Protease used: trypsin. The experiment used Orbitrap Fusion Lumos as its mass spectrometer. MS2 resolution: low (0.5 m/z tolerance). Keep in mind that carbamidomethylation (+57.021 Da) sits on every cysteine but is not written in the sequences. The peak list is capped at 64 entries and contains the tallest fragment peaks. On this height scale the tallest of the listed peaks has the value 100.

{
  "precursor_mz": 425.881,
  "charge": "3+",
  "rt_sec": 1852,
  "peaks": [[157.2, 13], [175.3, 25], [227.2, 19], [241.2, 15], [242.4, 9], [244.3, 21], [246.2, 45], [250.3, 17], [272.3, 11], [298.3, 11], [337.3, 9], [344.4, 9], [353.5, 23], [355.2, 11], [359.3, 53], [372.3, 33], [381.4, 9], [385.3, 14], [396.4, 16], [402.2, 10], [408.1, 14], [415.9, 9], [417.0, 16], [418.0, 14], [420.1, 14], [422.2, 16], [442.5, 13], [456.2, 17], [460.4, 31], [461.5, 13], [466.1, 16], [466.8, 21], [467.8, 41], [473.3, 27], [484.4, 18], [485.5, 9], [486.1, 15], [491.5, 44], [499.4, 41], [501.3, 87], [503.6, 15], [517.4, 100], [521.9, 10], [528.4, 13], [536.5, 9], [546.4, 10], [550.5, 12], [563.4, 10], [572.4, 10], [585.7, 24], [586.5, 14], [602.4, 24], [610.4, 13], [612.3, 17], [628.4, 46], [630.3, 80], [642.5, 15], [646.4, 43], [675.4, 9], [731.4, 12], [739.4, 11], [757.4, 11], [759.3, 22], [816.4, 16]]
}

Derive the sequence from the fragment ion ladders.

Taking the precursor at m/z 425.881 with its charge of 3+, we get a neutral mass of 1274.621 Da.

y ladder (C-terminus first), start = water + proton (19.018):
y1 175.3: +156.3 = R
y2 246.2: +70.9 = A
y3 359.3: +113.1 = L/I
y4 460.4: +101.1 = T
y5 517.4: +57.0 = G
y6 646.4: +129.0 = E
The gap from the last y ion to the whole peptide (MH+) is 629.2, which corresponds to a gap, left open

From the N-terminus, the b series, with one proton (1.007) as its origin:
b2 244.3: +243.3 = a gap (could be D + K/Q, or E + N, or G + W, or R + S, in either order)
b3 372.3: +128.0 = K/Q
b4 501.3: +129.0 = E
b5 630.3: +129.0 = E
b6 759.3: +129.0 = E
b7 816.4: +57.1 = G

Combined: {243.3}(K/Q)EEEGTLAR. These steps give only the mass of each gap. Any L could be I.

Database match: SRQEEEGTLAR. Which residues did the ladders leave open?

243.3 = SR (calculated 243.133)
Peptide mass: 1274.621 Da (calculated).

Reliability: confident, 99%
Fragment assignments: 157.2 is y1-H2O, 175.3 is y1, 227.2 is b2-NH3, 244.3 is b2, 246.2 is y2, 359.3 is y3, 372.3 is b3, 420.1 is parent-H2O^3, 460.4 is y4, 461.5 is y4 M+1, 473.3 is a4, 501.3 is b4, 517.4 is y5, 612.3 is b5-H2O, 630.3 is b5, 646.4 is y6, 759.3 is b6, 816.4 is b7